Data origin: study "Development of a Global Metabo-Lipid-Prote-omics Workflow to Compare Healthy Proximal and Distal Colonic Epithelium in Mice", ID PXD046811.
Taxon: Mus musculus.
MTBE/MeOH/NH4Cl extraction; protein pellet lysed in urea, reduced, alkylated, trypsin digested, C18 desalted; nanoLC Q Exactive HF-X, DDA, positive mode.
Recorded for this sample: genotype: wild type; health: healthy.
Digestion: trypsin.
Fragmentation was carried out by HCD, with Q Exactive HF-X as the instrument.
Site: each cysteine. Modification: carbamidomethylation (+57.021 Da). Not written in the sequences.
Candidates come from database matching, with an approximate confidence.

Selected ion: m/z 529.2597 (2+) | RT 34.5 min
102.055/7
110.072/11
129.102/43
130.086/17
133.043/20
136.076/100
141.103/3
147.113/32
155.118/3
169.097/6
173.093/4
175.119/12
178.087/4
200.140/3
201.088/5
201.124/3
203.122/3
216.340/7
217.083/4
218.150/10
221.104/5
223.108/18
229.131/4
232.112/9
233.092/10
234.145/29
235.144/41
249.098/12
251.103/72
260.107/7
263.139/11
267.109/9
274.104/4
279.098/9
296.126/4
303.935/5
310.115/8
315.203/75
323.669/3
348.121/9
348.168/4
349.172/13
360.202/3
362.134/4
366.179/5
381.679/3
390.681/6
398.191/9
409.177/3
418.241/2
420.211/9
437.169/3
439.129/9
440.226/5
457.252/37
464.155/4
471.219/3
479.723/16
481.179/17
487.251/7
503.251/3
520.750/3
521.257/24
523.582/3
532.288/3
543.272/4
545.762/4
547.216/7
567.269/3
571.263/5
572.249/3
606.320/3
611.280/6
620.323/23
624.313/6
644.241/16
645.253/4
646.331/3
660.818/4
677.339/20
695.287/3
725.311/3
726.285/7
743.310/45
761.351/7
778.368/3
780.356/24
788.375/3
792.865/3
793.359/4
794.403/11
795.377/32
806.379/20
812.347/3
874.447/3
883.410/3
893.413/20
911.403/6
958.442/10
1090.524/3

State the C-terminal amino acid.
Residue: lysine (K).

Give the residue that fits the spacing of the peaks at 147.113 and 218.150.
Gap 71.037: alanine (A), residue mass 71.037.

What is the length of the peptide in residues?
Length: 10 residues.

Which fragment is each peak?
mz,ion
147.113,y1
218.150,y2
315.203,y3
487.251,y5
624.313,y6
795.377,y8
398.191,y8²⁺
958.442,y9
479.723,y9²⁺
263.139,b2
571.263,b5
743.310,b7
911.403,b9
129.102,y1-H2O
130.086,y1-NH3
200.140,y2-H2O
201.124,y2-NH3
726.285,b7-NH3
235.144,a2
543.272,a5
883.410,a9
310.115,internal HGD
110.072,Imm-H
136.076,Imm-Y

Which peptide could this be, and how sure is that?
1) VYGNHGDPAK	very high, 99%

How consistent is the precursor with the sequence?
Against the calculated m/z of 529.2567, the error is +5.7 ppm.